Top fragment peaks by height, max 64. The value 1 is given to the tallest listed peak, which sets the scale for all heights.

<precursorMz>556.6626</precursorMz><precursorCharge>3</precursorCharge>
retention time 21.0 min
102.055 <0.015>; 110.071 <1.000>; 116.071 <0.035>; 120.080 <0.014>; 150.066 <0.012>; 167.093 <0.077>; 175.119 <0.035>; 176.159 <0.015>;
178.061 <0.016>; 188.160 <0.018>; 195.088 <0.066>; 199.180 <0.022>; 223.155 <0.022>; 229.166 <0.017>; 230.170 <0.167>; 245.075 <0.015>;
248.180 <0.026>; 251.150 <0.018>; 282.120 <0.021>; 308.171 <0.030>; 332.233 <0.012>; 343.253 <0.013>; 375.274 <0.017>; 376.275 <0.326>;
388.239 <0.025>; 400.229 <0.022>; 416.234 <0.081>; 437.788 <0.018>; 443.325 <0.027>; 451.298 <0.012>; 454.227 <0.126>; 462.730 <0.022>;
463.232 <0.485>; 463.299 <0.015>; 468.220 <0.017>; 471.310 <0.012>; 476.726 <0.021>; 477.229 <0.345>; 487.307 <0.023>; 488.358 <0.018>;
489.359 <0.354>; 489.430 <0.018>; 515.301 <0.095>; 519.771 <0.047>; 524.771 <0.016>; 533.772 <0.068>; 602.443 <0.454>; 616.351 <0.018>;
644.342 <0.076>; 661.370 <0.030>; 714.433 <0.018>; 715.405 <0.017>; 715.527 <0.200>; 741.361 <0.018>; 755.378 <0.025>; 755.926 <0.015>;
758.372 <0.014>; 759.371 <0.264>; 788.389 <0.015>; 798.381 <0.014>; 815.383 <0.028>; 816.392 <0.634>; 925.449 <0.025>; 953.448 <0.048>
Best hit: (tmt)-GEVEDGHLLLK(tmt)
Assignment confidence: 99%
Chemical formula: C69[13C]8H128N16[15N]2O22
Error: +0.0 ppm
Share of listed intensity explained: 78%
Bonds covered: 9 of 10
Stretches of unproven order: G1-E2
Fragment annotation:
- 110.071: Imm-H
- 816.392: b6
- 602.443: y3
- 489.359: y2
- 477.229: b7^2
- 376.275: y1
- 759.371: b5
- 715.527: y4
- 230.170: whole tag
- 515.301: b3
- 416.234: b2
- 167.093: internal GH-CO
- 644.342: b4
- 533.772: b8^2
- 195.088: internal GH
- 953.448: b7
- 308.171: internal GHL
- 388.239: a2
- 487.307: a3
- 223.155: internal HL-CO
- 251.150: internal HL
- 741.361: b5-H2O
- 616.351: a4
- 468.220: b7-H2O^2
- 524.771: b8-H2O^2
- 102.055: Imm-E
- 245.075: internal ED
- 798.381: b6-H2O

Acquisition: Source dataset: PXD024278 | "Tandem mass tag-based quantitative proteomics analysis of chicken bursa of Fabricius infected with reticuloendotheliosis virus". The sample was obtained from Gallus gallus. Conditions of this sample: strain: specific-pathogen-free chicken; material: bursa of Fabricius; fraction: 5. The protease used was trypsin. Mass spectrometer Q Exactive Plus, fragmentation HCD.